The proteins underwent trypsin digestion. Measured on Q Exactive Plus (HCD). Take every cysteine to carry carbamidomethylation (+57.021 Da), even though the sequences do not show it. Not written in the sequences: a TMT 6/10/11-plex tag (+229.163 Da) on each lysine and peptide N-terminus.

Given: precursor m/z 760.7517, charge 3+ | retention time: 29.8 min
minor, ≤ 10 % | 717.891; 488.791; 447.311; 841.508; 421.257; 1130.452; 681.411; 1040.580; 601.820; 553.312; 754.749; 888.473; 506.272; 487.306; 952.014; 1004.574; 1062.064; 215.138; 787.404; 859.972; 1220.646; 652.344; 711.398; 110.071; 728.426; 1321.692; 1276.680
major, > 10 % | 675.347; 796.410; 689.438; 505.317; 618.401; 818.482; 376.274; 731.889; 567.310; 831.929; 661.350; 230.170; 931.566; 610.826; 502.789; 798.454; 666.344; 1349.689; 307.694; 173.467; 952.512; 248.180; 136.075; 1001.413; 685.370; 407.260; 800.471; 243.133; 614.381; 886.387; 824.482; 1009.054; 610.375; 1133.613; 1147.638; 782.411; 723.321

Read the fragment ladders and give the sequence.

The neutral mass of the precursor (m/z 760.7517, 3+) is 2279.233 Da.

Reading the y ions from the C-terminus, with water plus a proton (19.018) as the start:
y1 376.274: +357.256 = K(+229.16)
y2 505.317: +129.043 = E
y3 618.401: +113.084 = L/I
y4 689.438: +71.037 = A
y5 818.482: +129.044 = E
y6 931.566: +113.084 = L/I
y8 1147.638: +216.072 = perhaps D + T, or E + S (order unknown)
y9 1276.680: +129.042 = E
Last y ion to MH+: 1003.56 = a stretch of undetermined residues

b-ion series, N-terminus onward, starting at 1.007 (a proton):
b ion 614.381: +613.374 = a stretch of undetermined residues
b ion 728.426: +114.045 = N
b ion 841.508: +113.082 = L/I
b ion 1004.574: +163.066 = Y
b ion 1133.613: +129.039 = E
b ion 1220.646: +87.033 = S
b ion 1349.689: +129.043 = E

Result: <gap 613.374>NLYESELEALEK, incomplete where a mass is shown. I and L are not distinguished.

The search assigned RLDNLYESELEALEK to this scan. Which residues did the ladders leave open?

The gap of 613.374 is (tmt)-RLD, calculated 613.375.
Whole peptide: calculated 2279.241 Da, measured 2279.233.

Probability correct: 0.99
Annotation:
  136.075 immonium Y
  215.138 internal EL-CO
  230.170 tag ion
  243.133 internal EL
  307.694 b3²⁺
  376.274 y1
  421.257 b5²⁺
  487.306 y2-H2O
  502.789 b6²⁺
  505.317 y2
  567.310 b7²⁺
  601.820 b8-H2O²⁺
  610.826 b8²⁺
  614.381 b3
  618.401 y3
  666.344 b9-H2O²⁺
  675.347 b9²⁺
  689.438 y4
  711.398 b4-NH3
  728.426 b4
  731.889 b10²⁺
  754.749 parent-H2O³⁺
  787.404 b11-H2O²⁺
  796.410 b11²⁺
  800.471 y5-H2O
  818.482 y5
  824.482 b5-NH3
  831.929 b12²⁺
  841.508 b5
  888.473 b13²⁺
  931.566 y6
  1004.574 b6
  1133.613 b7
  1147.638 y8
  1220.646 b8
  1276.680 y9
  1321.692 a9
  1349.689 b9